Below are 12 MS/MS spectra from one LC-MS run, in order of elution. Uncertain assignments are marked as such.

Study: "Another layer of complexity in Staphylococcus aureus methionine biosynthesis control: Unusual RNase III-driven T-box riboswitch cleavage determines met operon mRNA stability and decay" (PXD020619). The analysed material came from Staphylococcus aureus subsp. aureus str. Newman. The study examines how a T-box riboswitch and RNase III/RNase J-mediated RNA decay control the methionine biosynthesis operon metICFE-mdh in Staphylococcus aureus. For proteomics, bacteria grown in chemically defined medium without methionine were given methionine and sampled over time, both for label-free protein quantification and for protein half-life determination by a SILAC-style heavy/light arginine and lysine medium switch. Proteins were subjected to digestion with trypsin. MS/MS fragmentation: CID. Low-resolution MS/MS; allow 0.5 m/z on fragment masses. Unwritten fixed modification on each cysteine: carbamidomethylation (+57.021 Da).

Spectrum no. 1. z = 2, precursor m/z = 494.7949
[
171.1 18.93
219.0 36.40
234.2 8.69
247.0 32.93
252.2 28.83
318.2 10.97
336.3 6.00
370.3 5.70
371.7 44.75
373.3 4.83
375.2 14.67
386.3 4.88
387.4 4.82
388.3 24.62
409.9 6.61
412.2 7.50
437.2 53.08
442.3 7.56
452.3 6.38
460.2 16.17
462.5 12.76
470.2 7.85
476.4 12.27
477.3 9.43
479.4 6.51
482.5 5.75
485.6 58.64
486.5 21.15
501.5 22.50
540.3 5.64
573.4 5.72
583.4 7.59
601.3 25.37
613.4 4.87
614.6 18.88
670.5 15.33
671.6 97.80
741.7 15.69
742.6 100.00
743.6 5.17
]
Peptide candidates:
- DMAGLLK[+8.0142]PK[+8.0142] (almost certain, 99%)
Mods: a heavy SILAC label on K7 and a heavy SILAC label on K9
Share of listed intensity explained: 77%
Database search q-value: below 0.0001
Protein's organism: Staphylococcus aureus
Order not shown by the fragments: P8-K9
Peaks accounted for: a2 = 219.0, y2-18 = 234.2, b2 = 247.0, y2 = 252.2, b3 = 318.2, y6(2+) = 336.3, y3-18 = 370.3, y7(2+) = 371.7, b4 = 375.2, y3 = 388.3, y8(2+) = 437.2, b5-18 = 470.2, p-18(2+) = 485.6, y4 = 501.5, a6 = 573.4, b6-18 = 583.4, b6 = 601.3, y5 = 614.6, y6 = 671.6, y7 = 742.6, y7+i = 743.6

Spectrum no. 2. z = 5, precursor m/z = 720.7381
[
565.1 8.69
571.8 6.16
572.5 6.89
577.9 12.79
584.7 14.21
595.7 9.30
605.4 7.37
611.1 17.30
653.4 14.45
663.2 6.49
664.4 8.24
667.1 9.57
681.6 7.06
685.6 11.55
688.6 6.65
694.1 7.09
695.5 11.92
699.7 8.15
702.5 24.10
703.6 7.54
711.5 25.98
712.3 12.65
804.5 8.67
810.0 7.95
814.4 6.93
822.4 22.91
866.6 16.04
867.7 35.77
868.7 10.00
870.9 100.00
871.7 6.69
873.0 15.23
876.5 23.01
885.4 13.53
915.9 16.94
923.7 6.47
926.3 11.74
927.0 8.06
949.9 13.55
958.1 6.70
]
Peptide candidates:
- AYHENNGEGHR[+10.0083]DEVIVPDSAHGTNPASASFAGFK[+8.0142] (highly likely, 90%)
Mods: a heavy SILAC label on R11 and a heavy SILAC label on K34
Share of listed intensity explained: 32%
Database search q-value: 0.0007
Protein's organism: Staphylococcus aureus
Order not shown by the fragments: A1-V14, P17-N24, P25-A26, S27-A28, S29-K34
Peaks accounted for: y6 = 664.4, b14(2+) = 810.0, y8 = 822.4, b15(2+) = 866.6, b24(3+) = 870.9, y18(2+) = 885.4, b16(2+) = 915.9

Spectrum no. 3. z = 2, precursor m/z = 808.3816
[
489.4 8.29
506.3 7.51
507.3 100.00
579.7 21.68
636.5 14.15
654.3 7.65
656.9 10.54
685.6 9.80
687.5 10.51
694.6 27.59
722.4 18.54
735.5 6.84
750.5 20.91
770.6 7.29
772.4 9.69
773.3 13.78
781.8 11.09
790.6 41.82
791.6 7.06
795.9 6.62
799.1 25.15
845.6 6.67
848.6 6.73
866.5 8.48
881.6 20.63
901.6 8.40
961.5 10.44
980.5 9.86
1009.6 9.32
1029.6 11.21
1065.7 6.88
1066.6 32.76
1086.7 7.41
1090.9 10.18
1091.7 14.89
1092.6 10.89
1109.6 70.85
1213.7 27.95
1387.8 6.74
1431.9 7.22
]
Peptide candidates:
- TAMVFGQMNEPPGAR[+10.0083] (almost certain, 99%)
Mods: a heavy SILAC label on R15
Share of listed intensity explained: 58%
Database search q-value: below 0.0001
Protein's organism: Staphylococcus aureus
Order not shown by the fragments: T1-A2, P11-A14
Peaks accounted for: y5-18 = 489.4, y5 = 507.3, y6 = 636.5, y12(2+) = 656.9, y13(2+) = 722.4, b7 = 735.5, y7 = 750.5, b8-18 = 848.6, b8 = 866.5, y8 = 881.6, b9 = 980.5, y9 = 1009.6, y10 = 1066.6, b10-18 = 1091.7, b10 = 1109.6, y11 = 1213.7, b14 = 1431.9

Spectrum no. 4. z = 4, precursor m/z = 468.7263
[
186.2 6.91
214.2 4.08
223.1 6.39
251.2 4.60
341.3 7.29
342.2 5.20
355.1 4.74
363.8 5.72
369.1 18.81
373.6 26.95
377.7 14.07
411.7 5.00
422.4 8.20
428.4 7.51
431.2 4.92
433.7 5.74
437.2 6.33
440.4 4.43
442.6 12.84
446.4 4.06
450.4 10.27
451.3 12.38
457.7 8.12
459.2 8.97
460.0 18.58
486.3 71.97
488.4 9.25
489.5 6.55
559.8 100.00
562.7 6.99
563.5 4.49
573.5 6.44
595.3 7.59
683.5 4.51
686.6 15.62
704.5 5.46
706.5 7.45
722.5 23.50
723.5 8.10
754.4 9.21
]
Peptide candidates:
- TK[+8.0142]TDNDAFGAYLHMGGR[+10.0083] (highly likely, 90%)
Mods: a heavy SILAC label on K2 and a heavy SILAC label on R17
Share of listed intensity explained: 52%
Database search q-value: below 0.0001
Protein's organism: Staphylococcus aureus
Order not shown by the fragments: T1-D6, Y11-R17
Peaks accounted for: y10(3+) = 373.6, b7(2+) = 377.7, y7(2+) = 422.4, b4-17 = 437.2, b8(2+) = 451.3, y8(2+) = 457.7, y9(2+) = 486.3, y10(2+) = 559.8, y11(2+) = 595.3, b7 = 754.4

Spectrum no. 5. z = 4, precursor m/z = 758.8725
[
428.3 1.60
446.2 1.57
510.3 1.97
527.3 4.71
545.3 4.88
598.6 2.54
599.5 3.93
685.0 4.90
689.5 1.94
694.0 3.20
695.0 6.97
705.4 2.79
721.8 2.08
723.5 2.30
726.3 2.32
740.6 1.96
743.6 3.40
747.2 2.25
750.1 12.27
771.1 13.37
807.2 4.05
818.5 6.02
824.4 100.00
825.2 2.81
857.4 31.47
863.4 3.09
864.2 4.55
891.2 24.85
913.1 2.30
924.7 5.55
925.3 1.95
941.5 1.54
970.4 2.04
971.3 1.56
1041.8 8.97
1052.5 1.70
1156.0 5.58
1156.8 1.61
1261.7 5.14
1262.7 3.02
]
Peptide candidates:
- GGFTTVCPMPNTR[+10.0083]PVPDSVEHFEALQK[+8.0142] (highly likely, 90%)
Mods: a heavy SILAC label on R13 and a heavy SILAC label on K27
Share of listed intensity explained: 66%
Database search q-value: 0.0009
Protein's organism: Staphylococcus aureus
Order not shown by the fragments: G1-F3, P8-M9, P10-K27
Peaks accounted for: b6-18 = 545.3, b7-18 = 705.4, b7 = 723.5, y20(3+) = 771.1, y21(3+) = 824.4, y22(3+) = 857.4, y7-17 = 863.4, y23(3+) = 891.2, y24(3+) = 924.7, y18(2+) = 1041.8

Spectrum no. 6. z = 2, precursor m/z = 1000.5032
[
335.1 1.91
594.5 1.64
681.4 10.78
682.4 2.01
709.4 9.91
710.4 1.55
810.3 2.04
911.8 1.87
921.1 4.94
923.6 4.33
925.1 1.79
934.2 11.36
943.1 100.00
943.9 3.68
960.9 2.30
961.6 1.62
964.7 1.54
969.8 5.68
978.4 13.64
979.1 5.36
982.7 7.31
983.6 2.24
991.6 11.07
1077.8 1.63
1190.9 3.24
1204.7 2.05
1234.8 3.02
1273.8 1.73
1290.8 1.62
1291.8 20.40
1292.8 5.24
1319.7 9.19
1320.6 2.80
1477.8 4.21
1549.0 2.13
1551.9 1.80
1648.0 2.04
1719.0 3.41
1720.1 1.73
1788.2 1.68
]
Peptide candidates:
- DR[+10.0083]AVAGEGPTLIETMTYR[+10.0083] (almost certain, 99%)
Mods: a heavy SILAC label on R2 and a heavy SILAC label on R18
Share of listed intensity explained: 77%
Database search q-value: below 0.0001
Protein's organism: Staphylococcus aureus
Order not shown by the fragments: G6-E7, P9-T10, T14-M15, T16-R18
Peaks accounted for: y5 = 681.4, y5+i = 682.4, b7 = 709.4, b7+i = 710.4, y7 = 923.6, y17-18(2+) = 934.2, y17(2+) = 943.1, b10 = 964.7, p-18(2+) = 991.6, b12 = 1190.9, y10 = 1234.8, y11-18 = 1273.8, y11 = 1291.8, y11+i = 1292.8, b13 = 1319.7, b13+i = 1320.6, y13 = 1477.8, y14 = 1549.0, b15 = 1551.9, y15 = 1648.0, y16 = 1719.0, y16+i = 1720.1

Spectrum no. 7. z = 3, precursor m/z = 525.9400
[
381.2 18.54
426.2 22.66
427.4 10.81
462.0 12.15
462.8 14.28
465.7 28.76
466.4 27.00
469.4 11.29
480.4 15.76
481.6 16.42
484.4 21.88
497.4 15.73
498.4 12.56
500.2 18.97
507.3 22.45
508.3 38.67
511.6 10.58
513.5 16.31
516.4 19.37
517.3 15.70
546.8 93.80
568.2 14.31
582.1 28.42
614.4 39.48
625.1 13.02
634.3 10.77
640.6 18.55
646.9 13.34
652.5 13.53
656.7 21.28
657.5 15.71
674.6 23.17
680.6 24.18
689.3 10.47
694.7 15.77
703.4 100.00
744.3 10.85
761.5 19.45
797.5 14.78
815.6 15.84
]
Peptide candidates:
- AVITVPAYFNDAER[+10.0083] (almost certain, 99%)
Mods: a heavy SILAC label on R14
Share of listed intensity explained: 39%
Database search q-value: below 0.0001
Protein's organism: Staphylococcus aureus
Order not shown by the fragments: A1-V2, T4-V5, P6-A7, N10-R14
Peaks accounted for: y7(2+) = 462.8, b5 = 484.4, y9(2+) = 546.8, y5 = 614.4, y11(2+) = 646.9, b7 = 652.5, y12(2+) = 703.4, y6 = 761.5, b8-18 = 797.5, b8 = 815.6

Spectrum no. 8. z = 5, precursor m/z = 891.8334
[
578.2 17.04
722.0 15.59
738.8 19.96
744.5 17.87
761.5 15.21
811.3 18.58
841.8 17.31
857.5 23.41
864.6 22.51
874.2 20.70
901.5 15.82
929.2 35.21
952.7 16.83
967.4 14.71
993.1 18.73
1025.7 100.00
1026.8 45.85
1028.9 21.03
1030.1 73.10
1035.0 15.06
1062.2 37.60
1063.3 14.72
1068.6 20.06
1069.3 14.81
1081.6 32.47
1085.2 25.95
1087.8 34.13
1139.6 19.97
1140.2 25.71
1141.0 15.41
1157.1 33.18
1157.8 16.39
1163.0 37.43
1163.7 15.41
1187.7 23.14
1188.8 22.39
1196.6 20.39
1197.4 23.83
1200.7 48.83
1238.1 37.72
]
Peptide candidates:
- ELK[+8.0142]EEHGYFEPQQFENPANPEVHELTTGPELLQQFEGK[+8.0142] (more likely than not, 80%)
Peaks accounted for: y6 = 744.5, y7 = 857.5, y27(3+) = 1030.1, b19-18(2+) = 1139.6, b30(3+) = 1163.0, y10 = 1196.6, b20(2+) = 1197.4, b31(3+) = 1200.7, b32(3+) = 1238.1

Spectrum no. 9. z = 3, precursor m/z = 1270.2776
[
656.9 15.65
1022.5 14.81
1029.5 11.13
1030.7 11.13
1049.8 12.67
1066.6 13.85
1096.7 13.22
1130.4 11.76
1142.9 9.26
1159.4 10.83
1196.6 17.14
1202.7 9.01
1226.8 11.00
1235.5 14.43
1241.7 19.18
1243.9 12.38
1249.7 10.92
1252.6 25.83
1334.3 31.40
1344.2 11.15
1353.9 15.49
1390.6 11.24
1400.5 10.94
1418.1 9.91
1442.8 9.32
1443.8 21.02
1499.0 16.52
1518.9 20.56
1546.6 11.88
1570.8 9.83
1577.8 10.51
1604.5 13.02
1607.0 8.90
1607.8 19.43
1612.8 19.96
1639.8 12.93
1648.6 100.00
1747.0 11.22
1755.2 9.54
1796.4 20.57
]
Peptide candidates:
- AAEESREQIEDAIQGADMVFVTSGMGGGTGTGAAPVVAK with an M+1 precursor (about even, 60%)
Peaks accounted for: b19(2+) = 1022.5, b27(2+) = 1390.6, b13 = 1442.8, y18 = 1518.9, b14 = 1570.8, b33(2+) = 1612.8, b34(2+) = 1648.6

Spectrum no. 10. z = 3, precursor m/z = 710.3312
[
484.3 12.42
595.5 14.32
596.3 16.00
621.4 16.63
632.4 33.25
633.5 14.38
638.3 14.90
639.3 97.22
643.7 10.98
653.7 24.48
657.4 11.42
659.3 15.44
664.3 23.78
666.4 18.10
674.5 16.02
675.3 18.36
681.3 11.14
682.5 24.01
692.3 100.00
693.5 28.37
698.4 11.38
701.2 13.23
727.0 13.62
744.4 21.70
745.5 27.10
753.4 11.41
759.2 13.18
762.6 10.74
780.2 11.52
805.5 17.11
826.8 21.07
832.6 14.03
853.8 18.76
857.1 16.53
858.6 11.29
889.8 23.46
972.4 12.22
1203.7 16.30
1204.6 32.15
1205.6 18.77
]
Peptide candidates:
- ELESFAQFGSDLDEFTASK[+8.0142] (about even, 60%)
Peaks accounted for: b6-18 = 659.3, y13(2+) = 727.0, y14(2+) = 762.6, y7 or b7 = 805.5, b15(2+) = 858.6

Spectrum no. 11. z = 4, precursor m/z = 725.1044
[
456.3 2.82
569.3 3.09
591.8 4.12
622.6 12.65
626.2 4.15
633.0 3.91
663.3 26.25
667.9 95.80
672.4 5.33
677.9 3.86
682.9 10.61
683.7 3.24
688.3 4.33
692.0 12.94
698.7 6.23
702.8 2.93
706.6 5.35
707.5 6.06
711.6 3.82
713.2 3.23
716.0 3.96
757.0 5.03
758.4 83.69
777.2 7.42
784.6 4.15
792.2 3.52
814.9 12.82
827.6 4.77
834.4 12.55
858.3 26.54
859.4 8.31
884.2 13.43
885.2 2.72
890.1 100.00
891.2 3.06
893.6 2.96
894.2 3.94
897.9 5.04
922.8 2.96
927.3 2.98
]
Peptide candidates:
- NDPELGK[+8.0142]YWASLGDVFVNDAFGTAHR[+10.0083] (highly likely, 90%)
Mods: a heavy SILAC label on K7 and a heavy SILAC label on R26
Share of listed intensity explained: 49%
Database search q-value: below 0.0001
Protein's organism: Staphylococcus aureus
Order not shown by the fragments: N1-D2, P3-E4, K7-A10, S11-L12, G13-R26
Peaks accounted for: b4 = 456.3, b5 = 569.3, b6 = 626.2, b12(2+) = 692.0, y14(2+) = 758.4, y15(2+) or y22(3+) = 814.9, y16(2+) = 858.3, y8 or y24-18(3+) = 884.2, y24(3+) = 890.1

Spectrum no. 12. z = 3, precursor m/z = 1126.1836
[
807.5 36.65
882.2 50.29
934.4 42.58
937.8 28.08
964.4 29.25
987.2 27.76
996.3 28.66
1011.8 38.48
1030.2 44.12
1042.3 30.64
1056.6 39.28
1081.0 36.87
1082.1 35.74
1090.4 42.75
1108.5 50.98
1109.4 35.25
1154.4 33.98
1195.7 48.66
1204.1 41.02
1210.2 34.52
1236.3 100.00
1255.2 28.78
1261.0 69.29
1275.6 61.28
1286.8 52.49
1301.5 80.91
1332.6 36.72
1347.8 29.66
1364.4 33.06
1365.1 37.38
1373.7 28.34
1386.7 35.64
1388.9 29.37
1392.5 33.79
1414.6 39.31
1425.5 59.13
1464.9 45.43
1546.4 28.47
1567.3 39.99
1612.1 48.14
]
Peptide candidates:
- NENANAATALTDVTTQFVTIFESMDNEYMK[+8.0142] (highly likely, 90%)
Mods: a heavy SILAC label on K30
Share of listed intensity explained: 36%
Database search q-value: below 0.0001
Order not shown by the fragments: N1-E2, N3-A9, T11-T14, T15-F17, V18-T19, E22-M24, D25-E27
Peaks accounted for: y6 = 807.5, b17(2+) = 882.2, y16-18(2+) = 987.2, y16(2+) = 996.3, y9 = 1154.4, y20(2+) = 1204.1, y21(2+) = 1261.0, y10 = 1301.5, b14 = 1386.7, y11 = 1414.6, b27(2+) = 1464.9, b28(2+) = 1546.4, y28(2+) = 1567.3, b29(2+) = 1612.1